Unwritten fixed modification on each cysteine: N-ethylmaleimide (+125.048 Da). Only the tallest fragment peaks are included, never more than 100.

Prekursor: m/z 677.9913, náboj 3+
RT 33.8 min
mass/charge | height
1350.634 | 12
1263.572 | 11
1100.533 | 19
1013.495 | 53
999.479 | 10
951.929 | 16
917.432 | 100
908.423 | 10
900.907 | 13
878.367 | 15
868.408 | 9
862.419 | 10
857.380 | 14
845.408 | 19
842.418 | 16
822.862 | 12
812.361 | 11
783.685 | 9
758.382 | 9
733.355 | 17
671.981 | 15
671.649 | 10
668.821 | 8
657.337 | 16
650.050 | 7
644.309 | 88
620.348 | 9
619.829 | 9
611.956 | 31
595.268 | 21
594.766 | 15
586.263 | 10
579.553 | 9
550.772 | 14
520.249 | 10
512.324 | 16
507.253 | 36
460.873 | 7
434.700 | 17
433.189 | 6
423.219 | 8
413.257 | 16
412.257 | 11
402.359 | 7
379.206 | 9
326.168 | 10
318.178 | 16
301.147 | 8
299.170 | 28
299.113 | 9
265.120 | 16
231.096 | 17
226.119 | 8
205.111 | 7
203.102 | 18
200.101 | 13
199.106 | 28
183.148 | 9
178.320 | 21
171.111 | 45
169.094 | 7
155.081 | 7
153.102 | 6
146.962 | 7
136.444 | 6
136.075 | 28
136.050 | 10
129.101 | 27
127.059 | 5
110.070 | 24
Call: TPPLDSASYSPASTHSSQAK [0.90]
Mass error: -1.2 ppm
Share of listed intensity explained: 53%
Bonds covered: 10 of 19
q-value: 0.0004
From protein: FGENESH: predicted gene_2.432 protein (FGENESH: predicted gene_2.432, A0A0K3C9S6)
Taxon: Rhodotorula toruloides
Marked peaks: imm H at 110.070; y1-H2O at 129.101; imm Y at 136.075; a2 at 171.111; b2 at 199.106; int(PLD) at 326.168; int(PPLD) at 423.219; y10++ at 507.253; y11++ at 550.772; y18+++ at 611.956; y19+++ at 644.309; y6 at 657.337; prec-H2O+++ at 671.981; y7 at 758.382; y16++ at 812.361; y8 at 845.408; y18-H2O++ at 908.423; y18++ at 917.432; y10 at 1013.495; y11 at 1100.533; y12 at 1263.572; y13 at 1350.634

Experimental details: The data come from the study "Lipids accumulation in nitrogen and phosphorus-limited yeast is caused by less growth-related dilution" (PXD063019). Species in the dataset: Yarrowia lipolytica and Rhodotorula toruloides. Sample details: strain: IFO0880; material: cells; method: label-free data-dependent acquisition, Orbitrap Fusion Lumos. Proteins were digested with trypsin. The method of fragmentation was HCD.